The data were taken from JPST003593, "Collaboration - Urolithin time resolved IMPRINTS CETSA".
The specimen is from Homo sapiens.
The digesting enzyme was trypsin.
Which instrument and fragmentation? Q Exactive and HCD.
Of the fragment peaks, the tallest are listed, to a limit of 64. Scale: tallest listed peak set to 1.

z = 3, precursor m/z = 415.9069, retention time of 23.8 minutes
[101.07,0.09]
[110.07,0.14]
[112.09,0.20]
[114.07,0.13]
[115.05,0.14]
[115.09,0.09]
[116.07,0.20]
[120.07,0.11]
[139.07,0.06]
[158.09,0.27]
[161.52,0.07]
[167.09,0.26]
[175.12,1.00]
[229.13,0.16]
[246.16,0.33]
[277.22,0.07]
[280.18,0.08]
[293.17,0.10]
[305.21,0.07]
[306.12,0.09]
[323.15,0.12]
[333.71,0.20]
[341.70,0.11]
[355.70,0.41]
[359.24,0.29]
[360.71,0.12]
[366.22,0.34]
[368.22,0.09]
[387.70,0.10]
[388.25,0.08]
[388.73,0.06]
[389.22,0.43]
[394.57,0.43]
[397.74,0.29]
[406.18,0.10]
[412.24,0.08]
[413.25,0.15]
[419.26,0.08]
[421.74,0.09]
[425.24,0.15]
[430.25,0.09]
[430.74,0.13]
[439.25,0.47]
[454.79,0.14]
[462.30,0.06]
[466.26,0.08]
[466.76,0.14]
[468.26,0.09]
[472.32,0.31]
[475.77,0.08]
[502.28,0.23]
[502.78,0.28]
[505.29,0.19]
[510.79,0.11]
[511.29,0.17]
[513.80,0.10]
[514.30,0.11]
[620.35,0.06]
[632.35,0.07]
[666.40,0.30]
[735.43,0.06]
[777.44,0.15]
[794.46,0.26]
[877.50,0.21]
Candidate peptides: {"(tmtpro)-M(ox)QH(cam)LIAR": "fairly high, 90%"}
Calculated mass: 1244.6984 Da
Error: +0.4 ppm
Explained intensity: 45%
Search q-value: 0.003
Protein: Pyruvate kinase PKM (PKM, P14618)
Measured neutral mass: 1244.699 Da
Annotated peaks: y1 at 175.12 | parent-CH4SO 3+ at 394.57 | y6-NH3 2+ at 389.22 | y2 at 246.16 | y4 at 472.32 | y5 at 666.40 | y6 2+ at 397.74 | y3 at 359.24 | y1-NH3 at 158.09 | y6 at 794.46 | Imm-R-NH3 at 112.09 | y5 2+ at 333.71 | y2-NH3 at 229.13 | y6-NH3 at 777.44 | Imm-H at 110.07 | b3 2+ at 387.70 | Imm-Q at 101.07 | whole tag at 305.21